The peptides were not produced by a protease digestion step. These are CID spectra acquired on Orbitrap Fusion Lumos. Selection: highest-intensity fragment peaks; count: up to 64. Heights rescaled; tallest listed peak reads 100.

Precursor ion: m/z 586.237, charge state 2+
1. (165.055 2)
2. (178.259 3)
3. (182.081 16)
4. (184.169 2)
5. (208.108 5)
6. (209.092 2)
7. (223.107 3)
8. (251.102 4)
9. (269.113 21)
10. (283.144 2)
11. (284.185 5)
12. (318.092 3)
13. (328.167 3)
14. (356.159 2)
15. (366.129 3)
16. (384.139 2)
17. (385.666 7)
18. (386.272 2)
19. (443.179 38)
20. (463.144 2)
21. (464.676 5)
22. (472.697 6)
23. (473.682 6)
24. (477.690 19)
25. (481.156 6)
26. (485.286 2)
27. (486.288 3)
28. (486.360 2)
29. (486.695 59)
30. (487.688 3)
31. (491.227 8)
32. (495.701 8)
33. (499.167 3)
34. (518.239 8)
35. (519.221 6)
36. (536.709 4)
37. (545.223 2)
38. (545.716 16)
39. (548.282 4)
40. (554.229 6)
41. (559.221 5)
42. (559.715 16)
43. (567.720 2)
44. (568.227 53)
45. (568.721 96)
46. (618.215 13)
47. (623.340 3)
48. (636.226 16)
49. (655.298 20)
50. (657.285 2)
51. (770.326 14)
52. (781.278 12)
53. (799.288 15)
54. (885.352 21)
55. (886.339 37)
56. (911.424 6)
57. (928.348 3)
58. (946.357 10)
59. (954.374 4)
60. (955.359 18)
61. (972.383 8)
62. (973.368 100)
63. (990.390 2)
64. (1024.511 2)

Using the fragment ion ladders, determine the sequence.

A neutral mass of 1170.459 Da follows from the precursor at m/z 586.237 with charge 2+.

y series, C-terminal end first, starting from the mass of water plus a proton (19.018):
y1 182.081: +163.063 = Y
y2 269.113: +87.032 = S
y3 384.139: +115.026 = D
y4 499.167: +115.028 = D
y5 636.226: +137.059 = H
y6 799.288: +163.062 = Y
y7 946.357: +147.069 = F
What remains between the final y ion and the whole peptide (MH+)? 225.11 = a gap that fits P + Q (order open)

Putting the steps together: [225.11 Da]FYHDDSY. This is not a full sequence.

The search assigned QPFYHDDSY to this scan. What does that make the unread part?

Gap 225.11 -> QP (225.111)
Calculated mass 1170.462 Da; observed 1170.459 Da.

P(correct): 99%
Peak labels:
- y1, 182.081
- b2-H2O, 208.108
- b2-NH3, 209.092
- y2-H2O, 251.102
- y2, 269.113
- internal DDS, 318.092
- b3-NH3, 356.159
- y3-H2O, 366.129
- y3, 384.139
- b6-H2O++, 385.666
- b7-H2O++, 443.179
- y7-H2O++, 464.676
- y7++, 473.682
- y4-H2O, 481.156
- b8-H2O++, 486.695
- b8++, 495.701
- y4, 499.167
- b4-H2O, 518.239
- b4-NH3, 519.221
- y5-H2O, 618.215
- y5, 636.226
- b5-H2O, 655.298
- b6-H2O, 770.326
- y6-H2O, 781.278
- y6, 799.288
- b7-H2O, 885.352
- b7-NH3, 886.339
- y7-H2O, 928.348
- y7, 946.357
- b8-H2O, 972.383
- b8-NH3, 973.368
- b8, 990.390